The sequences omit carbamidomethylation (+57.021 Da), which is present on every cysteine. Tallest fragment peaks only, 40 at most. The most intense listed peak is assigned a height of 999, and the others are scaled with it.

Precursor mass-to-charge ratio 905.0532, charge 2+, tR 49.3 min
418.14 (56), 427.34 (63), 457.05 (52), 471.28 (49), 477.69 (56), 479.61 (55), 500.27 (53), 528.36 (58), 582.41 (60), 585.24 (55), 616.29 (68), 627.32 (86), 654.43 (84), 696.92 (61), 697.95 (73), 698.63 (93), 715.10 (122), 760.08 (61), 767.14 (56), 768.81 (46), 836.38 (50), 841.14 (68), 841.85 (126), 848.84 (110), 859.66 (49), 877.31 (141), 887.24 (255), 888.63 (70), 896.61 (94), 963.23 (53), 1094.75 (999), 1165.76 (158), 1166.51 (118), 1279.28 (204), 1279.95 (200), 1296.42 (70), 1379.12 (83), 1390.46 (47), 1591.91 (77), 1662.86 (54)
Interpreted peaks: 616.29: a6; 627.32: b6-NH3; 698.63: b7-NH3; 848.84: y16^2; 1094.75: y10; 1165.76: y11; 1279.95: y12; 1379.12: y13; 1591.91: b15; 1662.86: b16
Interpretation: ILGFVNAPVLQQLVVAK - 0.90
PTMs: none; Bond coverage: 7 of 16; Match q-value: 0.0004; Source protein: Aminotransferase (aspC, A0A136WFX4); Taxon: Anaerotignum neopropionicum; Order taken from the database: L2-F4, P8-V15

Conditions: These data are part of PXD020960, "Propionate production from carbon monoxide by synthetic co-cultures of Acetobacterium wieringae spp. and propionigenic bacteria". The study's record names Acetobacterium wieringae and Anaerotignum neopropionicum DSM 3847. Experimental condition: strain: Acetobacterium wieringae strain JM + Anaerotignum neopropionicum DSM 3847; material: cell pellet; treatment: carbon monoxide with 20 mM acetate; medium: basal medium with 1 mM formate, 0.1 g/L yeast extract, 20 mM acetate, CO/N2/CO2 (50:30:20) headspace; time: day 4; extract: SDS lysate, in-gel trypsin digest; fraction: gel slice 2. The peptides result from digestion with trypsin. Acquisition: CID on LTQ Orbitrap. MS2 resolution: low (0.5 m/z tolerance).